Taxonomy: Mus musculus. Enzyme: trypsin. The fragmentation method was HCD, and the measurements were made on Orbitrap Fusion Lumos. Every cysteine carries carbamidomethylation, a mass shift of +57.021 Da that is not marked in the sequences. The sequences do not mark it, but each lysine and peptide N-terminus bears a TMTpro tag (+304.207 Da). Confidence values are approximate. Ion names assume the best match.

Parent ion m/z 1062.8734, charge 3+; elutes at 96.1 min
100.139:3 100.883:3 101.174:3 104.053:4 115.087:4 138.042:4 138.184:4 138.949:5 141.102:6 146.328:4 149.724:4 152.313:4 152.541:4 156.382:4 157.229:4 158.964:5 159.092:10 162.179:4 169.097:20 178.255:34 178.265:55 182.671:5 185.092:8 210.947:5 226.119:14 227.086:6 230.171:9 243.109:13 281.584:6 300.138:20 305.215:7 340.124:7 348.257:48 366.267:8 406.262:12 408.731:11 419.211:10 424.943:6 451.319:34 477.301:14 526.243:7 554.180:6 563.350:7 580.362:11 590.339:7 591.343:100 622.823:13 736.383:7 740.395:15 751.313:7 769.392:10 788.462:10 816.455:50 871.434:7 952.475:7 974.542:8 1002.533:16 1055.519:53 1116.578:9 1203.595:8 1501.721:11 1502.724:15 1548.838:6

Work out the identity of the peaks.
451.319 -> y1 +K, 580.362 -> y2 +E, 740.395 -> y3 +C, 871.434 -> y4 +M, 1055.519 -> y6 +PS, 1501.721 -> y10, 406.262 -> b1 +T, 477.301 -> b2 +A, 591.343 -> b3 +N, 816.455 -> b5 +PQ, 1002.533 -> b6 +W, 1116.578 -> b7 +N, 563.350 -> a3, 788.462 -> a5, 974.542 -> a6, 141.102 -> internal PA-CO, 169.097 -> internal PA, 185.092 -> internal PS, 226.119 -> internal PQ, 243.109 -> internal NQ, 300.138 -> internal PAM, 526.243 -> internal NPQW, 104.053 -> imm M, 159.092 -> imm W, 305.215 -> intact tag, 1502.724 -> y10 isotope

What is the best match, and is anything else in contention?
TANPQWNQNITLPAMFPSMCEK (99%)

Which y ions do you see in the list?
y1, y2, y3, y4, y6 and y10.